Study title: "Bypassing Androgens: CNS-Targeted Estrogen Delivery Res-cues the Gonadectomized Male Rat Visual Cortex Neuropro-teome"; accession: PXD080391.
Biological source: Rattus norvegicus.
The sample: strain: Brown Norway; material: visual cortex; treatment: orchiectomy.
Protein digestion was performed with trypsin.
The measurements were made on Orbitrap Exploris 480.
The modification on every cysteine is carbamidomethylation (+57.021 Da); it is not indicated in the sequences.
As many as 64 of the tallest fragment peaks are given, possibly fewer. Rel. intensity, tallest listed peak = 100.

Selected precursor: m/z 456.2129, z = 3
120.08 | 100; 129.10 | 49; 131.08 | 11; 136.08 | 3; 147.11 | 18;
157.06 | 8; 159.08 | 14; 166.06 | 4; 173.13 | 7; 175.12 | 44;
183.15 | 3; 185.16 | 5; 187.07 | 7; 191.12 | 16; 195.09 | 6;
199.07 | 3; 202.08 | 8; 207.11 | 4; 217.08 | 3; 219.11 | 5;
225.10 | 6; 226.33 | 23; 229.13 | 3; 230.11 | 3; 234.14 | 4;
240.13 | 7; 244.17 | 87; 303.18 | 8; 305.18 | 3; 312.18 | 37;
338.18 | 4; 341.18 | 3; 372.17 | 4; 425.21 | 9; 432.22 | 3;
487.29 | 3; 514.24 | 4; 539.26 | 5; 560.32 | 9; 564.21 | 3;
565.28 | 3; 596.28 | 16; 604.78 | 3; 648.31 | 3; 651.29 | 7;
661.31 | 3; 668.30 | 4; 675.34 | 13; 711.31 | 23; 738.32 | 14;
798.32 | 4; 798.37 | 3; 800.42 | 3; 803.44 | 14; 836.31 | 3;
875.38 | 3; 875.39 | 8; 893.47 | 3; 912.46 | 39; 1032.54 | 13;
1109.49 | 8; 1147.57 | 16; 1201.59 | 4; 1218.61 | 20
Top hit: GTVSFHSHSDHR, probability 99%
Modified residues: none | Elemental formula: C57H83N21O19 | Intensity explained: 34% | Backbone bonds with an ion: 8 of 11 | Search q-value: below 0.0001 | Neutral mass: 1365.617 Da | Residues whose order the peaks leave open: G1-T2, S4-F5, S9-D10
Fragment ions:
- immonium F, 120.08
- y1, 175.12
- y2, 312.18
- y6, 738.32
- b2, 159.08
- a2, 131.08
- y9, 1109.49
- y7, 875.39
- y5, 651.29
- b3-H2O, 240.13
- y4, 514.24
- internal SFH, 372.17
- y10++, 604.78
Another precursor seems to contribute: FADTQKDKEQR (3+), giving b2 219.11, y2 303.18, y3 432.22, y4 560.32, y5 675.34, y6 803.44, y8 1032.54, y9 1147.57, y10 1218.61